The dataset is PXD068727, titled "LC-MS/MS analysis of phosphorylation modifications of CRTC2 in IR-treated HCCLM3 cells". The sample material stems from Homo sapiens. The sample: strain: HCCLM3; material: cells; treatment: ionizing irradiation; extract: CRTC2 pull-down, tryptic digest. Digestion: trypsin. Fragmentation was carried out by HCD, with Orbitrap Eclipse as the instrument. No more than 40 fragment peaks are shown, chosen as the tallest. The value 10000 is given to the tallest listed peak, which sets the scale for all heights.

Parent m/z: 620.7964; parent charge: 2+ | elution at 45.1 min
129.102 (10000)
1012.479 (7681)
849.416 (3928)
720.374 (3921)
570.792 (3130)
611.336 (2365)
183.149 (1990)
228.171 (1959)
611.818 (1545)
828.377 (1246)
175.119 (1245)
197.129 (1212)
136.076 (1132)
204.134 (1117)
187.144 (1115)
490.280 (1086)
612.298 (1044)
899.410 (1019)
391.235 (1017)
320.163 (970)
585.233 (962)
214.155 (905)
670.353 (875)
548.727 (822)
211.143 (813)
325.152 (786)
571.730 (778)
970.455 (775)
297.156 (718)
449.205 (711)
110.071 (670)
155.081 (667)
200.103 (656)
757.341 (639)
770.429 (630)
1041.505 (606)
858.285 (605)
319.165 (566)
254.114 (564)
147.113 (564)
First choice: QAAAAAC(cys)QLFK (less likely)
What each peak is: 129.102 is y1-H2O, 147.113 is y1, 200.103 is b2, 254.114 is b3-NH3, 325.152 is b4-NH3, 757.341 is y5, 828.377 is y6, 899.410 is y7, 970.455 is y8, 1041.505 is y9